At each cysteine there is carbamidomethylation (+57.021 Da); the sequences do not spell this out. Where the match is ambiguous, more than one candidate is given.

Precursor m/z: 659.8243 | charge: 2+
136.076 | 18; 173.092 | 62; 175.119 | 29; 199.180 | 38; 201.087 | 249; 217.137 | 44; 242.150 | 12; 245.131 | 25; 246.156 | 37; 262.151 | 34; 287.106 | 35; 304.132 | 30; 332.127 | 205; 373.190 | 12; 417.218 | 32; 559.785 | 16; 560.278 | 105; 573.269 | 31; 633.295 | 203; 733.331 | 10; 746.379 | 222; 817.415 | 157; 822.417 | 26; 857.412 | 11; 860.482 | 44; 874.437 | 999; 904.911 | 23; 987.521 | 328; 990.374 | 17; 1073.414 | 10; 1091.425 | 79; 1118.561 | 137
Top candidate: AEMLGAINQESR
Match confidence: 99%
Also possible: none
Chemical formula: C53H91N17O20S; Theoretical neutral mass: 1317.6347 Da; Error: -0.5 ppm; Matched intensity: 86%; Organism: Homo sapiens
Annotation: {"y1": 175.12, "y2": 262.15, "y5": 633.30, "y6": 746.38, "y7": 817.42, "y8": 874.44, "y9": 987.52, "y10": 1118.56, "y10 2+": 559.79, "b2": 201.09, "b3": 332.13, "b6": 573.27, "y8-NH3": 857.41, "a2": 173.09, "a3": 304.13, "int(ML-CO)": 217.14, "int(LGA)": 242.15, "int(ML)": 245.13, "int(MLGA)": 373.19}

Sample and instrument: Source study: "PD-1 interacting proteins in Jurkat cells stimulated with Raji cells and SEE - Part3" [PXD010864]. The analysed material came from Homo sapiens. The sample: strain: Jurkat T cells with Raji B cells; material: cell lysate; extract: Strep-Tactin affinity purification of PD-1 complexes. Cleavage enzyme: trypsin. Instrument used: Orbitrap Fusion Lumos. The software merged each recognised isotope cluster into one peak at charge 1.